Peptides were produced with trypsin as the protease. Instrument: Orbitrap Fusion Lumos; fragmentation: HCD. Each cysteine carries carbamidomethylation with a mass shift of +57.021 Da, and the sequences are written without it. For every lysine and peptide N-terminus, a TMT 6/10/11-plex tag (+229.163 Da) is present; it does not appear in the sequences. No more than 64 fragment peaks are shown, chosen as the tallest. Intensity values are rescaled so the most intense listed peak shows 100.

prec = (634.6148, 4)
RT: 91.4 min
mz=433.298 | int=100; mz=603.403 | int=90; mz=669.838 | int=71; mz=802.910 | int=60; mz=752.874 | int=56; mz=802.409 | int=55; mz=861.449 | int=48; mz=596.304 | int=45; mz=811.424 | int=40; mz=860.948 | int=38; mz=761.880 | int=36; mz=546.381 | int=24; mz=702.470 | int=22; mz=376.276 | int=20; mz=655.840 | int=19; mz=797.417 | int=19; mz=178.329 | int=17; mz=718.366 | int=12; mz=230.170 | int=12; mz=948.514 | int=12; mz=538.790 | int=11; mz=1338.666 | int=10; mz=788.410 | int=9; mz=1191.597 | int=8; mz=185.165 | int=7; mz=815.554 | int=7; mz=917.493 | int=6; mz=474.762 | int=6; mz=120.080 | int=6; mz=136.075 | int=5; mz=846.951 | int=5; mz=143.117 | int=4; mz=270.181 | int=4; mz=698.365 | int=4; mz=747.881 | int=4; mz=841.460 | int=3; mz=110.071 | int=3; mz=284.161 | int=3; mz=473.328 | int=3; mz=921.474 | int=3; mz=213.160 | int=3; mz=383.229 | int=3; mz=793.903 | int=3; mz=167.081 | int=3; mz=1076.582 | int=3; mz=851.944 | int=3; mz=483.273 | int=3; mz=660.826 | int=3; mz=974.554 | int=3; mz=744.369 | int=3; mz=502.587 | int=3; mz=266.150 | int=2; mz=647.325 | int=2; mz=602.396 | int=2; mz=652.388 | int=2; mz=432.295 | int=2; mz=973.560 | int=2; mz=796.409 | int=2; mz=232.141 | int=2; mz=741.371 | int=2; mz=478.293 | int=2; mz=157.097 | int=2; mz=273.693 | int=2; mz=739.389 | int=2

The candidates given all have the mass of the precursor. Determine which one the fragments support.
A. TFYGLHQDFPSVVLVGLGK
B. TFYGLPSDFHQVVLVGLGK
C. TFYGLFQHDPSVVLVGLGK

Best fit: A
How many b and y ions does each candidate match? 22 for A, 13 for B and 16 for C.

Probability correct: 99%
Fragment matches: y2 at 433.298, y4 at 603.403, b9++ at 669.838, b12-NH3++ at 802.910, b11-H2O++ at 752.874, b12-H2O++ at 802.409, b13++ iso1 at 861.449, b8++ at 596.304, b12++ at 811.424, b13++ at 860.948, b11++ at 761.880, y3 at 546.381, y5 at 702.470, y1 at 376.276, b10++ at 718.366, whole tag at 230.170, b6 at 948.514, b7++ at 538.790, b9 at 1338.666, b8 at 1191.597, internal-VL-CO at 185.165, y6 at 815.554, b14++ at 917.493, b6++ at 474.762, imm F at 120.080, imm Y at 136.075, internal-LVG at 270.181, b4 at 698.365, imm H at 110.071, internal-PSV at 284.161, internal-VL at 213.160, internal-PSVV at 383.229, b7 at 1076.582, b13-H2O++ at 851.944, b9-H2O++ at 660.826, internal-PSV-H2O at 266.150, b2 at 478.293, internal-VG at 157.097, y3++ at 273.693